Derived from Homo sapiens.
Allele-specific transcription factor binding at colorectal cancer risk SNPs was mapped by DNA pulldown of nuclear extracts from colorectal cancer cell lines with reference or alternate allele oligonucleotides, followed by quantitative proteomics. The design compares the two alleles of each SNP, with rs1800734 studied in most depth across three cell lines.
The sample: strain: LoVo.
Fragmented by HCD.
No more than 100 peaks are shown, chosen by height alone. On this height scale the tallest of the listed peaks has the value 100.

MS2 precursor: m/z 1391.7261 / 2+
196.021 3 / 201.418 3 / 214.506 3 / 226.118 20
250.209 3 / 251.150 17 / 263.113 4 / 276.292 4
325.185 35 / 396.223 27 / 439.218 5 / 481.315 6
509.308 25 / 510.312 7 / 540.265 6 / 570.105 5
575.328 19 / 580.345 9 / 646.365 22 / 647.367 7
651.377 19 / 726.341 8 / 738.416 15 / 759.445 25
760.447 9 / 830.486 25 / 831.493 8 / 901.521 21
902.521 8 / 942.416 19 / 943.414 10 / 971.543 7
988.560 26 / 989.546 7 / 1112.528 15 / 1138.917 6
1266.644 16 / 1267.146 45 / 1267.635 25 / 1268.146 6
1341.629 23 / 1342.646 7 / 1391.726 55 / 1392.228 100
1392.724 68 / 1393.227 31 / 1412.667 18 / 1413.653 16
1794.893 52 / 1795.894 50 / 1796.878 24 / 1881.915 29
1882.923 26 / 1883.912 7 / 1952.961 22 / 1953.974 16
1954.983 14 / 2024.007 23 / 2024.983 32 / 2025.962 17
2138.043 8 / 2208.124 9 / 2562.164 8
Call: IHPQVAIAASPATLAGATAVSEWTEYK - near certain, 99%
Modified residues: none
Theoretical neutral mass: 2781.4337 Da
Precursor mass error: +1.4 ppm
Explained intensity: 81%
From protein: Transcription elongation regulator 1 (TCERG1, O14776)
Protein positions: 413-439
Observed mass: 2781.438 Da
Identified fragments: parent 2+ iso1 1392.23; parent 2+ iso2 1392.72; parent 2+ 1391.73; y17 1794.89; y17 iso1 1795.89; y25 2+ iso1 1267.15; int. PQV 325.19; parent 2+ iso3 1393.23; y18 1881.92; int. PQVA 396.22; b10 988.56; y18 iso1 1882.92; b8 830.49; int. PQVAI 509.31; b7 759.45; y12 1341.63; y20 2024.01; y19 1952.96; b6 646.37; b9 901.52; int. PQ 226.12; y7 942.42; b5 575.33; y13 1412.67; b2 251.15; y19 iso1 1953.97; y25 2+ 1266.64; y9 1112.53; y19 iso2 1954.98; y7 iso1 943.41; y22 2208.12; int. PQVAIA 580.35; b7 iso1 760.45; b9 iso1 902.52; b8 iso1 831.49; y5 726.34; b6 iso1 647.37; y18 iso2 1883.91; int. PQVAI iso1 510.31; y4 540.27; y3 439.22